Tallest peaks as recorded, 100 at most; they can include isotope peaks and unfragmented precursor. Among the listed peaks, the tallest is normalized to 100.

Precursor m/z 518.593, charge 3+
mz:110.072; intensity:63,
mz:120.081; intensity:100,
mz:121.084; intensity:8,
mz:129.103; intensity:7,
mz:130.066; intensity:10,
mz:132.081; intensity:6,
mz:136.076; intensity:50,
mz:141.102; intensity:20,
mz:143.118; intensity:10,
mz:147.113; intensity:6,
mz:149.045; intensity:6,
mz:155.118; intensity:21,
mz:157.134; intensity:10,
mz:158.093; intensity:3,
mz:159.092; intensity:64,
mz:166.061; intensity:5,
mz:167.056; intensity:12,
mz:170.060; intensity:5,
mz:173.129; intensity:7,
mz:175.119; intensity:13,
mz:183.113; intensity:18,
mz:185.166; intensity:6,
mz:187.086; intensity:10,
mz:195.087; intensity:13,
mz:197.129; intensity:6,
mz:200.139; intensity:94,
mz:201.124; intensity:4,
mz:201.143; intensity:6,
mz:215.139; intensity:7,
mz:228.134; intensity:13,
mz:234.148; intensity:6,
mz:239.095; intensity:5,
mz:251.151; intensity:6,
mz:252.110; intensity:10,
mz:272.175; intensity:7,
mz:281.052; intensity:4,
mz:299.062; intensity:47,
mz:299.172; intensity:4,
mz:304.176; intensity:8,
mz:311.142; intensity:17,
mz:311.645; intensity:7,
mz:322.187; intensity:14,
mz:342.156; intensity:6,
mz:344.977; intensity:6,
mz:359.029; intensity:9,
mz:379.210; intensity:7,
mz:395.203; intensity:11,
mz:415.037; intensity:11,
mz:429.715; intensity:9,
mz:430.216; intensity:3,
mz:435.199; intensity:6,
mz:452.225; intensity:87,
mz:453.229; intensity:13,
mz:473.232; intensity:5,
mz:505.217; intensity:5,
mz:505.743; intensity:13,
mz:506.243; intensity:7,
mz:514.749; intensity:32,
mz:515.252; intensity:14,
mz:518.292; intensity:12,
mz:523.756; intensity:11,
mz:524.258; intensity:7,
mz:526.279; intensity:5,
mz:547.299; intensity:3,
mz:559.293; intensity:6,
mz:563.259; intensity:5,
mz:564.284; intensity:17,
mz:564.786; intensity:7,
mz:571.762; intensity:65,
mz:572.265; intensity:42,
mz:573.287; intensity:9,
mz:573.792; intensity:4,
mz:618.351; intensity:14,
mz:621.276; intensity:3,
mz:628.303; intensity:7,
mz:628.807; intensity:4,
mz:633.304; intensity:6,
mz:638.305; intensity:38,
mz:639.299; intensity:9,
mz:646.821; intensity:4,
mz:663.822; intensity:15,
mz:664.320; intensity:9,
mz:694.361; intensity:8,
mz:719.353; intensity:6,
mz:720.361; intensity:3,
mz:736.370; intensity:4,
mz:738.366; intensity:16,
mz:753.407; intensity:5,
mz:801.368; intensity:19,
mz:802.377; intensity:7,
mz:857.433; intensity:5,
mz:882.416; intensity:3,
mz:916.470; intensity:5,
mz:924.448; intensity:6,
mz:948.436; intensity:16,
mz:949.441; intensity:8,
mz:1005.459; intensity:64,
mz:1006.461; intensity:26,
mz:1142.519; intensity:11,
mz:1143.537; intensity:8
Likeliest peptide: NIAIHGFYWGGYR 0.99
Monoisotopic mass: 1552.7575 Da
Share of listed intensity explained: 64%
Backbone bonds with an ion: 10 of 12
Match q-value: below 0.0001
Taxon: Paracoccus denitrificans
Measured neutral mass: 1552.757 Da
Peak annotations: immonium H 110.072 | immonium F 120.081 | immonium F iso1 121.084 | immonium Y 136.076 | y1-17 158.093 | immonium W 159.092 | y1 175.119 | internal HG 195.087 | a2 200.139 | a2 iso1 201.143 | b2 228.134 | internal IH 251.151 | b3 299.172 | y5-17^2+ 311.142 | y5-17^2+ iso1 311.645 | internal AIH 322.187 | internal HGF 342.156 | internal AIHG 379.210 | y3 395.203 | y4-17 435.199 | y4 452.225 | y4 iso1 453.229 | internal HGFY 505.217 | y9^2+ 571.762 | y9^2+ iso1 572.265 | y5-17 621.276 | y10^2+ 628.303 | y10^2+ iso1 628.807 | y5 638.305 | y11^2+ 663.822 | y11^2+ iso1 664.320 | b7 753.407 | y6 801.368 | y6 iso1 802.377 | b8 916.470 | y7 948.436 | y7 iso1 949.441 | y8 1005.459 | y8 iso1 1006.461 | y9 1142.519

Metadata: The analysed material came from Paracoccus denitrificans SD1. The sample: material: cells. Enzymatic digestion was performed using trypsin. The instrument in this experiment was Orbitrap Exploris 480; ions were fragmented by HCD.